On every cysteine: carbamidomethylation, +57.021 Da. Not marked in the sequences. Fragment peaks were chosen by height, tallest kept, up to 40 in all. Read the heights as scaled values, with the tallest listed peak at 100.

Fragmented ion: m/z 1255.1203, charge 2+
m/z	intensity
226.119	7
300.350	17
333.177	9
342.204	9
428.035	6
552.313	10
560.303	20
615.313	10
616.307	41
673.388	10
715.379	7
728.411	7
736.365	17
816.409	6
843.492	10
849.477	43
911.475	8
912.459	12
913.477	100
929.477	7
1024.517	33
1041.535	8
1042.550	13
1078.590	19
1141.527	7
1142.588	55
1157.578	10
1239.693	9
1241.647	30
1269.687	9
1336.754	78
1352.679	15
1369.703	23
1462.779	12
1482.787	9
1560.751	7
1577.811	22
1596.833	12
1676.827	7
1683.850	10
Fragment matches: 226.119 is internal-QP, 342.204 is b(3), 615.313 is b(6)-H3PO4, 616.307 is y(5), 715.379 is y(6), 728.411 is b(7)-H3PO4, 816.409 is y(7), 849.477 is y(8)-CH4SO, 913.477 is y(8), 929.477 is b(9)-H3PO4, 1024.517 is y(9)-NH3, 1041.535 is y(9), 1042.550 is b(10)-H3PO4, 1078.590 is y(10)-CH4SO, 1142.588 is y(10), 1241.647 is y(11), 1269.687 is b(12)-H3PO4, 1352.679 is y(12)-NH3, 1369.703 is y(12), 1482.787 is y(13), 1596.833 is y(14), 1676.827 is b(15)-NH3, 1683.850 is y(15)
Interpretation: LLDFGS[+79.9663]LSNLQVTQPTVGM[+15.9949]NFK[+4.0251], 85%; alternatively LLDFGSLS[+79.9663]NLQVTQPTVGM[+15.9949]NFK[+4.0251], 10%
The peaks do not settle the modification site.
Modified residues: phosphorylation on S6, oxidation on M19 and a SILAC label on K22
Elemental formula: C108H170[2H]4N27O37PS
Monoisotopic mass: 2508.2273 Da
Share of listed intensity explained: 65%
Cleavages seen: 12 of 21
From protein: Small ribosomal subunit protein eS17 (RPS17, P08708)
Position in protein: 108-129
Observed mass: 2508.226 Da

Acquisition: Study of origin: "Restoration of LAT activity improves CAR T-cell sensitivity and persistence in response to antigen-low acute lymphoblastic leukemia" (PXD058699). The sample originates from Homo sapiens. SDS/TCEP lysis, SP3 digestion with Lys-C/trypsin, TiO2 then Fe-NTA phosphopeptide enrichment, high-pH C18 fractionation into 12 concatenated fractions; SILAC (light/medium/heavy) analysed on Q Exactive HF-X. Protease: trypsin. Acquisition was done on Q Exactive HF-X. The software merged each recognised isotope cluster into one peak at charge 1.